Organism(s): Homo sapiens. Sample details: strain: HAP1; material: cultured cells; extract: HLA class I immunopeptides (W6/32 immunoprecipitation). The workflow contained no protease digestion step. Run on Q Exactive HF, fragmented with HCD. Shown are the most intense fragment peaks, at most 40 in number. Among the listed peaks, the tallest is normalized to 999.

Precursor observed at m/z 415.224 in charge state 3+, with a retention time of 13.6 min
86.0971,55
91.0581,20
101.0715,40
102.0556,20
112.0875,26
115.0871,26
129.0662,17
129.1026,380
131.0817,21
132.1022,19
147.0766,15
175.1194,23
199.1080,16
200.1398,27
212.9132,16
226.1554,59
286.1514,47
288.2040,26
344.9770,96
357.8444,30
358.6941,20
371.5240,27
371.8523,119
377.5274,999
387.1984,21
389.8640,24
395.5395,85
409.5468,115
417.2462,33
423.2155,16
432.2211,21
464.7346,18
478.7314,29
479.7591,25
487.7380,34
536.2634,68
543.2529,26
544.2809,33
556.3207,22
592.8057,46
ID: REEQQRERL (confident, 99%)
Modified residues: none | Molecular formula: C49H86N20O18 | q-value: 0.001 | Protein's organism: Homo sapiens
Fragment matches:
m/z 132.1022: y1
m/z 288.2040: y2
m/z 417.2462: y3
m/z 479.7591: y7²⁺
m/z 544.2809: y8²⁺
m/z 286.1514: b2
m/z 543.2529: b4
m/z 478.7314: b7²⁺
m/z 556.3207: y4-NH3
m/z 387.1984: a3
m/z 409.5468: precursor-NH3³⁺
m/z 86.0971: L/I immonium
m/z 101.0715: Q immonium
m/z 102.0556: E immonium
m/z 112.0875: R-NH3 immonium